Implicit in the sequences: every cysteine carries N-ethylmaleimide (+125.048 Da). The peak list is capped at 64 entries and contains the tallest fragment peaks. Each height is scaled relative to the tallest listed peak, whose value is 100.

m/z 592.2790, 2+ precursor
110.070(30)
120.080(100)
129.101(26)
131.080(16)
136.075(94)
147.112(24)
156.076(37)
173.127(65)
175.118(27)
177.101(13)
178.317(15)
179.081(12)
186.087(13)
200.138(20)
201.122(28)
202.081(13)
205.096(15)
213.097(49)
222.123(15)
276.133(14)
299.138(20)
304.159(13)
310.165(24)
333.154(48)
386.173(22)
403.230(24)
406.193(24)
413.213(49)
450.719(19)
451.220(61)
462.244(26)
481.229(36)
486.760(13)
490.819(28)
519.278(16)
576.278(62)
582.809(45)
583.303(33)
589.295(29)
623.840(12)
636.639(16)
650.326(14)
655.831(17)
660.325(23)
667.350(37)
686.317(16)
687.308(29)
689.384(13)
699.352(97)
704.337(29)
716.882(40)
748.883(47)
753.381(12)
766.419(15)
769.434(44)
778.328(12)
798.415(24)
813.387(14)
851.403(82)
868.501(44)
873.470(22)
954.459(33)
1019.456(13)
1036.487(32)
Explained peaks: 156.076 (y1 +H), 213.097 (y2 +G), 413.213 (y4 +SI), 576.278 (y5 +Y), 704.337 (y6 +Q), 851.403 (y7 +F), 1036.487 (y9 +GQ), 205.096 (b2 +FG), 333.154 (b3 +Q), 686.317 (y6-H2O), 687.308 (y6-NH3), 481.229 (y8-H2O++), 1019.456 (y9-NH3), 177.101 (a2), 110.070 (immonium H), 120.080 (immonium F), 136.075 (immonium Y)
What it could be:
1) FGQFQYSIGH, probability 99%
Precursor mass error: -2.0 ppm
Explained intensity: 37%
Peptide ends: one end was not made by the enzyme

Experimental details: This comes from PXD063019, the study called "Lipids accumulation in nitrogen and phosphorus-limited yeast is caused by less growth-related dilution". The study's record names Yarrowia lipolytica and Rhodotorula toruloides. Conditions of this sample: strain: IFO0880; material: cells; method: label-free data-dependent acquisition, Orbitrap Fusion Lumos. Proteins were cut into peptides with trypsin. Fragmentation type: HCD.